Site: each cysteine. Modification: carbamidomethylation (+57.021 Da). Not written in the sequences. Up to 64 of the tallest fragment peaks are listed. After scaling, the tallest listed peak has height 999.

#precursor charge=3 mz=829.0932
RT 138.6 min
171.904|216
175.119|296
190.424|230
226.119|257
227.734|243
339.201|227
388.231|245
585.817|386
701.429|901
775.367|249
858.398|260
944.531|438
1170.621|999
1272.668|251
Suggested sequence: GPGFWVMTPLQTPEGWTVLVNR 90%
Mods: none
Molecular formula: C116H173N29O30S
Calculated mass: 2484.2624 Da
Precursor mass error: -1.9 ppm
Share of listed intensity explained: 77%
Backbone bonds with an ion: 6 of 21
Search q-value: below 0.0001
Precursor neutral mass: 2484.258 Da
Order not fixed by the main ion series: G1-M7, T8-T12, P13-E14, G15-W16, T17-L19, V20-N21
Ion assignments: 175.12 y1, 339.20 internal-PLQ, 388.23 y3, 585.82 y10++, 701.43 y6, 775.37 b7, 858.40 b8-H2O, 944.53 y8, 1170.62 y10

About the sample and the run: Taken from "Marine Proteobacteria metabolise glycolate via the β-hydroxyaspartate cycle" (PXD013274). The biological material was derived from Paracoccus denitrificans PD1222. The peptides come from proteins digested with trypsin. What were the spectra measured on? Q Exactive.